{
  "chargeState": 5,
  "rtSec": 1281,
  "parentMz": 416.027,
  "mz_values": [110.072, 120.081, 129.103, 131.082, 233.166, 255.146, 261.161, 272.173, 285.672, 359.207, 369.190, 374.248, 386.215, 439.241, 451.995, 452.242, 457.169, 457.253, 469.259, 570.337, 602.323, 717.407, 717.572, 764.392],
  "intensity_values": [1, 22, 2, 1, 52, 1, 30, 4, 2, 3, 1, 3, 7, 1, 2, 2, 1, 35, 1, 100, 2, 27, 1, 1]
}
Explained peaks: 469.26 [y3] | 764.39 [y6] | 439.24 [y7++] | 602.32 [y16+++] | 131.08 [a2] | 110.07 [H immonium] | 120.08 [F immonium]
Interpretation: GTISGKGELNNKISAHFFR
Match confidence: 60%
Other contenders: none found
Measured neutral mass: 2075.099 Da

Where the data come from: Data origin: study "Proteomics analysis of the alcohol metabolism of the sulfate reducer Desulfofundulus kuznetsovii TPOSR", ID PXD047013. The biological material was derived from Desulfofundulus sp. TPOSR. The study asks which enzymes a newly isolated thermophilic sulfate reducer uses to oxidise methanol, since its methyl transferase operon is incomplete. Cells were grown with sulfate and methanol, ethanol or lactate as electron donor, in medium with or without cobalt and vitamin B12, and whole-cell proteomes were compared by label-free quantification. The digesting enzyme was trypsin. MS/MS on Orbitrap Exploris 480, fragmentation by HCD.